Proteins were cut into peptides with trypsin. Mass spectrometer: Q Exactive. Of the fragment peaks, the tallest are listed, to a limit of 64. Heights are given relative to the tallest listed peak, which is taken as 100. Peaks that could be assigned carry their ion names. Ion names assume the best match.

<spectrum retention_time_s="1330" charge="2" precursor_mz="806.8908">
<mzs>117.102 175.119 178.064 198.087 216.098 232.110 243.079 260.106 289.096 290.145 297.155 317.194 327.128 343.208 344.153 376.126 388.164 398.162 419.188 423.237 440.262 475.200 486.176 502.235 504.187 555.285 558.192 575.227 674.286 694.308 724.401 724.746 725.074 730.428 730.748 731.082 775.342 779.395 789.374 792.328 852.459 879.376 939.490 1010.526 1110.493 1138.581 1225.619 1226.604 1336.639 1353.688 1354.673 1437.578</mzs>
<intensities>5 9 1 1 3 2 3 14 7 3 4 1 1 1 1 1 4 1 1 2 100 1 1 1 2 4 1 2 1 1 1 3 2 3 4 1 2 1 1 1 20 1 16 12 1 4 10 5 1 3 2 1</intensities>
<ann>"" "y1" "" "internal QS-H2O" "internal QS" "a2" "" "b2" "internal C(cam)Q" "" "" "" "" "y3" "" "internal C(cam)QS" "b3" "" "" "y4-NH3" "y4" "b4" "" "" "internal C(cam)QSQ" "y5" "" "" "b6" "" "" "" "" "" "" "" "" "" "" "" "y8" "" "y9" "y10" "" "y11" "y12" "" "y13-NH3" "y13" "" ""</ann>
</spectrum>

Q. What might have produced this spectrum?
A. VC(cam)QSQASPTVDPPAR
Estimated confidence: 0.99

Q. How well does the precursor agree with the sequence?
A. -0.3 ppm, based on a calculated m/z of 806.8910.

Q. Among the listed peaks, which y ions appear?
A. y1, y3, y4, y5, y8, y9, y10, y11, y12 and y13.